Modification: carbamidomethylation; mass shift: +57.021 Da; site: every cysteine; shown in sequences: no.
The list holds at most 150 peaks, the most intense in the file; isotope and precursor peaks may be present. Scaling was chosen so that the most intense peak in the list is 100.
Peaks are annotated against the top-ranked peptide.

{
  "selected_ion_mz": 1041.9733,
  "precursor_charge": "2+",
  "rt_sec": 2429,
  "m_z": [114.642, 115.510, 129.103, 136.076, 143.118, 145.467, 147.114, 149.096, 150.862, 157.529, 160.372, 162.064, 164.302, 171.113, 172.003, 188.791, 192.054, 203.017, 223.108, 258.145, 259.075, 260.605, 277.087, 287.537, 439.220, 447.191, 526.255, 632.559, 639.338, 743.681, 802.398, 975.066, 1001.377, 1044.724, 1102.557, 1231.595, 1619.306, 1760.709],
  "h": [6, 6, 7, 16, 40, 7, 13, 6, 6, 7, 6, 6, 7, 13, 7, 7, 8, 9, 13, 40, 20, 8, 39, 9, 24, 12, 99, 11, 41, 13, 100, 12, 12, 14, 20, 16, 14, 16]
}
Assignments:
- 147.114: y1
- 439.220: y3
- 526.255: y4
- 639.338: y5
- 802.398: y6
- 1102.557: y9
- 1231.595: y10
- 171.113: b2
- 447.191: b4
- 129.103: y1-H2O
- 258.145: y2-H2O
- 143.118: a2
- 259.075: int(EM(ox)-H2O)
- 277.087: int(EM(ox))
- 136.076: imm(Y)
ID: GIEM(ox)YNQENSVYLSYEK - 99%
Modifications: oxidation on M4; Matched intensity: 70%; Neutral mass: 2081.932 Da

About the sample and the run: Sample source (organism): Homo sapiens. Cleaved with trypsin. The peptide ions were fragmented by HCD.